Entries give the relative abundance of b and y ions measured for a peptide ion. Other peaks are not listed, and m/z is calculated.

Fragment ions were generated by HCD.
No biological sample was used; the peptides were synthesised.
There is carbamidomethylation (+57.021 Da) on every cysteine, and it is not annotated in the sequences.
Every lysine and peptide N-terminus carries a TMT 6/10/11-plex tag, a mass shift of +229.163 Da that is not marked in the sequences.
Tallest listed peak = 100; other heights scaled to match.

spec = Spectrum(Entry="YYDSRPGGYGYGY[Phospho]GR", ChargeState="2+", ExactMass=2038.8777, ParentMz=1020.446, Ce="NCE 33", mass_to_charge=[175.119, 232.140, 393.234, 475.170, 532.192, 556.297, 563.721, 671.324, 685.288, 695.255, 742.801, 752.276, 754.854, 758.356, 783.365, 824.333, 904.880, 914.457, 933.390, 1068.531, 1125.553, 1126.435, 1288.616, 1369.568, 1508.701, 1647.659, 1865.773], h=[7, 2, 14, 1, 4, 6, 1, 100, 40, 4, 2, 6, 1, 3, 1, 6, 1, 19, 9, 3, 2, 26, 2, 32, 1, 1, 2], assignment=["y1", "y2", "b1", "y3", "y4", "b2", "y10^2+", "b3", "y12^2+", "y5", "y13^2+", "y6", "b11^2+", "b4", "b12^2+", "y14^2+", "b13^2+", "b5", "b14^2+", "b7", "b8", "y10", "b9", "y12", "b11", "y14", "b14"])

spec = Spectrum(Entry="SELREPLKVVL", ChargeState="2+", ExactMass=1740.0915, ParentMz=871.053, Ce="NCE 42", mass_to_charge=[231.170, 317.202, 446.245, 559.329, 591.892, 648.434, 687.497, 706.437, 715.430, 755.971, 805.506, 844.473, 897.633, 1054.609], h=[14, 20, 42, 21, 9, 21, 8, 100, 23, 36, 14, 19, 26, 14], assignment=["y2", "b1", "b2", "b3", "y8^2+", "y9^2+", "y4", "b8^2+", "b4", "b9^2+", "b10^2+", "b5", "y6", "b7"])

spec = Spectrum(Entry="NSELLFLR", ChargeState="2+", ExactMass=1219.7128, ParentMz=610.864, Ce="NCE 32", mass_to_charge=[175.119, 288.203, 344.213, 431.245, 435.271, 548.355, 560.288, 661.440, 673.372, 786.456, 790.482, 877.514, 933.524, 1046.608], h=[71, 5, 15, 7, 6, 5, 40, 30, 63, 100, 8, 24, 76, 29], assignment=["y1", "y2", "b1", "b2", "y3", "y4", "b3", "y5", "b4", "b5", "y6", "y7", "b6", "b7"])

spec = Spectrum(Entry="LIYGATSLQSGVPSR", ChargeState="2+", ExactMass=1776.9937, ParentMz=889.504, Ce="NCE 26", mass_to_charge=[175.119, 262.151, 343.254, 359.204, 456.338, 458.272, 515.294, 602.326, 619.402, 676.423, 730.384, 747.460, 843.468, 848.508, 930.500, 935.540, 1031.548, 1048.624, 1102.585, 1159.607, 1176.683, 1263.715, 1320.736, 1322.670, 1419.804, 1435.754, 1603.889], h=[13, 2, 95, 55, 100, 4, 8, 11, 48, 18, 12, 19, 12, 14, 15, 10, 21, 10, 12, 64, 11, 6, 11, 95, 45, 70, 6], assignment=["y1", "y2", "b1", "y3", "b2", "y4", "y5", "y6", "b3", "b4", "y7", "b5", "y8", "b6", "y9", "b7", "y10", "b8", "y11", "y12", "b9", "b10", "b11", "y13", "b12", "y14", "b14"])

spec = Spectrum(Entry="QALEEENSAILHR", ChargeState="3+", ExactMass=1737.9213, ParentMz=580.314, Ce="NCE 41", mass_to_charge=[156.593, 175.119, 213.135, 269.677, 305.195, 312.178, 358.229, 425.262, 429.266, 538.346, 542.350, 609.383, 671.393, 696.415, 800.435, 810.458, 929.478, 939.501, 1043.521, 1068.543, 1130.553], h=[2, 49, 2, 2, 1, 24, 48, 41, 100, 32, 67, 23, 62, 21, 31, 15, 12, 5, 3, 2, 1], assignment=["y2^2+", "y1", "y3^2+", "y4^2+", "y5^2+", "y2", "b1", "y3", "b2", "y4", "b3", "y5", "b4", "y6", "b5", "y7", "b6", "y8", "b7", "y9", "b8"])

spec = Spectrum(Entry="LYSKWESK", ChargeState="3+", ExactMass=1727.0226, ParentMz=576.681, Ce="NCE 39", mass_to_charge=[343.254, 376.276, 463.308, 475.807, 506.318, 568.347, 568.847, 592.350, 593.350, 611.863, 633.368, 676.884, 693.395, 778.430], h=[100, 52, 91, 33, 37, 24, 26, 53, 29, 37, 38, 13, 80, 58], assignment=["b1", "y1", "y2", "b4^2+", "b2", "y5^2+", "b5^2+", "y3", "b3", "y6^2+", "b6^2+", "b7^2+", "y7^2+", "y4"])

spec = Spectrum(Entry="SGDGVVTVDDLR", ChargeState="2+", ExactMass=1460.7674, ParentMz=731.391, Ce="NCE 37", mass_to_charge=[175.119, 288.203, 317.202, 374.224, 403.230, 489.251, 518.257, 546.272, 645.341, 718.373, 744.409, 817.441, 845.457, 916.510, 944.525, 973.531, 1059.552, 1145.580, 1174.579, 1287.663], h=[19, 100, 5, 2, 17, 27, 2, 8, 21, 2, 14, 3, 7, 1, 2, 15, 7, 3, 19, 2], assignment=["y1", "y2", "b1", "b2", "y3", "b3", "y4", "b4", "b5", "y6", "b6", "y7", "b7", "y8", "b8", "y9", "b9", "y11", "b10", "b11"])

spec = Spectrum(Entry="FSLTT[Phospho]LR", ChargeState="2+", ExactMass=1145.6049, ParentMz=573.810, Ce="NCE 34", mass_to_charge=[175.119, 288.203, 377.239, 464.271, 577.355, 678.402], h=[79, 100, 17, 12, 19, 7], assignment=["y1", "y2", "b1", "b2", "b3", "b4"])

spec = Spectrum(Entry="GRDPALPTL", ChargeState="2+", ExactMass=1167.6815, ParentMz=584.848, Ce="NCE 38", mass_to_charge=[132.102, 233.150, 287.192, 328.190, 330.202, 420.250, 443.293, 468.777, 519.301, 558.320, 611.376, 655.372, 726.403, 839.494], h=[3, 39, 2, 5, 100, 64, 14, 33, 19, 36, 5, 2, 15, 30], assignment=["y1", "y2", "b1", "b4^2+", "y3", "b6^2+", "b2", "b7^2+", "b8^2+", "b3", "y6", "b4", "y7", "b6"])

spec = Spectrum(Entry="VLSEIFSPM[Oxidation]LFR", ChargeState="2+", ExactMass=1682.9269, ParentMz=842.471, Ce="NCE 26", mass_to_charge=[175.119, 322.187, 329.239, 435.271, 442.323, 529.355, 658.397, 679.360, 766.392, 771.481, 913.460, 918.550, 1005.582, 1026.544, 1155.587, 1242.619, 1249.670, 1355.703, 1362.754, 1509.823], h=[31, 5, 100, 3, 64, 21, 55, 19, 18, 48, 31, 40, 49, 29, 11, 38, 7, 56, 7, 10], assignment=["y1", "y2", "b1", "y3", "b2", "b3", "b4", "y5", "y6", "b5", "y7", "b6", "b7", "y8", "y9", "y10", "b9", "y11", "b10", "b11"])